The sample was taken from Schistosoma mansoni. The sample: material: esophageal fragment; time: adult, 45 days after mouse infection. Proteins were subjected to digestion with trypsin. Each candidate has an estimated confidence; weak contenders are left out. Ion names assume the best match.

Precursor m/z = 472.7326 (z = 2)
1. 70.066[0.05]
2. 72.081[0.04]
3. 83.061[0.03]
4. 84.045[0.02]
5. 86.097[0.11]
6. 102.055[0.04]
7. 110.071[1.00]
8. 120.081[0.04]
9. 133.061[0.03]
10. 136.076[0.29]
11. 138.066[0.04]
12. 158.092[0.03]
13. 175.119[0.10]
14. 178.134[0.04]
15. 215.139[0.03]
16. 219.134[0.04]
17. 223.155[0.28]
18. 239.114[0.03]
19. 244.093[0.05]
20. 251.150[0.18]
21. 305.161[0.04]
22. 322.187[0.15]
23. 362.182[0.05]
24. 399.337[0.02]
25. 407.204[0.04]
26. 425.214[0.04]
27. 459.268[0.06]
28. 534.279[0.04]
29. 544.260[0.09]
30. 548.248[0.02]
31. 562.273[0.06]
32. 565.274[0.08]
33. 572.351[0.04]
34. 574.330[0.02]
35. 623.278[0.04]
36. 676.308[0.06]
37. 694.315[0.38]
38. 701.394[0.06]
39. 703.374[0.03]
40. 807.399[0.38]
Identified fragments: y1 +R (175.119) | y2 +F (322.187) | y4 +NE (565.274) | y5 +E (694.315) | y6 +L (807.399) | b2 +HL (251.150) | b5 +ENE (623.278) | y1-NH3 (158.092) | y2-NH3 (305.161) | y4-NH3 (548.248) | y5-H2O (676.308) | b3-H2O (362.182) | a2 (223.155) | int. EN (244.093) | immonium E-H2O (84.045) | immonium L/I (86.097) | immonium E (102.055) | immonium H (110.071) | immonium F (120.081)
First choice: HLENEFR (99%)
Molecular formula: C41H61N13O13; Source protein: Proteasome subunit alpha type-6 (A0A3Q0KVA6); Position in protein: 180-186; Species: Schistosoma mansoni; Residues the ladder does not order: N4-E5